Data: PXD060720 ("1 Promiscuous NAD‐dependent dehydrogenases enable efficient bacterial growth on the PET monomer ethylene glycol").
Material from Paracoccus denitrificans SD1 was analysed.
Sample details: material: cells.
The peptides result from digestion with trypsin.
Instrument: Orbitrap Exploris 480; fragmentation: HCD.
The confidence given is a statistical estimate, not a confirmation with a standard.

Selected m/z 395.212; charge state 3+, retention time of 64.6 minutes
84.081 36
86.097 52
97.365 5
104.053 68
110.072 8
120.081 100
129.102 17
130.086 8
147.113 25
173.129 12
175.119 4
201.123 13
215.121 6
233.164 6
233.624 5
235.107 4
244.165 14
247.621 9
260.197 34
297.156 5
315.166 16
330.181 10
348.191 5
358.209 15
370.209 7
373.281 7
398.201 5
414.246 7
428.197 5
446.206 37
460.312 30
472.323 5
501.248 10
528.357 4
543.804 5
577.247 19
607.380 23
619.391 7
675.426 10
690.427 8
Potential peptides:
1) KGEMMFSILK (99%)
Elemental formula: C53H90N12O14S2
Theoretical neutral mass: 1182.6141 Da
Intensity explained: 79%
Backbone bonds with an ion: 7 of 9
Source protein: Transcription termination factor Rho (rho, A1AXX5)
Residues the ladder does not order: K1-E3
Fragment ions:
84.08 imm. K-NH3
86.10 imm. L/I
104.05 imm. M
120.08 imm. F
129.10 y1-H2O
130.09 y1-NH3
147.11 y1
173.13 int(SI-CO)
201.12 int(SI)
235.11 int(FS)
260.20 y2
297.16 b3-H2O
315.17 b3
330.18 int(FSI-H2O)
348.19 int(FSI)
373.28 y3
428.20 b4-H2O
446.21 b4
460.31 y4
577.25 b5
607.38 y5